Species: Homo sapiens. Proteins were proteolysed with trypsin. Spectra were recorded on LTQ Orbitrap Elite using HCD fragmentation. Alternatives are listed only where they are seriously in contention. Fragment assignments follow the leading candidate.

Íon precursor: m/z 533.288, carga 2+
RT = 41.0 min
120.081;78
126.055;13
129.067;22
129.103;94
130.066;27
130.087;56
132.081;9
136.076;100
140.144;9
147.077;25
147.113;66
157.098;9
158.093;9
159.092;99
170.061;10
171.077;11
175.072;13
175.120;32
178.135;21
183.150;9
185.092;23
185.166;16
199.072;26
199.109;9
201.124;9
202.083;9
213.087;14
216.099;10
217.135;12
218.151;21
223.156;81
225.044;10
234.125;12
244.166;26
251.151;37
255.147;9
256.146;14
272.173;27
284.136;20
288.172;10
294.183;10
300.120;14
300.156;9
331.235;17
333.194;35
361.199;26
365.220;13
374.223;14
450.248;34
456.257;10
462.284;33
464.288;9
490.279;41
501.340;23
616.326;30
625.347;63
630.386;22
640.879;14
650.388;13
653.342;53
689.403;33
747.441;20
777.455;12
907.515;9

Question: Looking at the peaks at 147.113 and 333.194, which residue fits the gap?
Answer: Taking the difference yields 186.081, in agreement with tryptophan (W), residue mass 186.079.

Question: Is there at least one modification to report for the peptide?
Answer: Nope.

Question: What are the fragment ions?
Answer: {"159.092": "W immonium", "129.103": "y1-H2O", "223.156": "a2", "147.113": "y1", "130.087": "y1-NH3", "251.151": "b2", "333.194": "y2", "450.248": "b4", "616.326": "y4", "361.199": "b3-H2O", "300.156": "y4-NH3^2"}

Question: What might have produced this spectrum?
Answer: HIQAPWWK
How sure: firm, 98%

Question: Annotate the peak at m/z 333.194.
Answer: Assignment for m/z 333.194: y2, i.e. the last 2 residues (WK), charge 1+.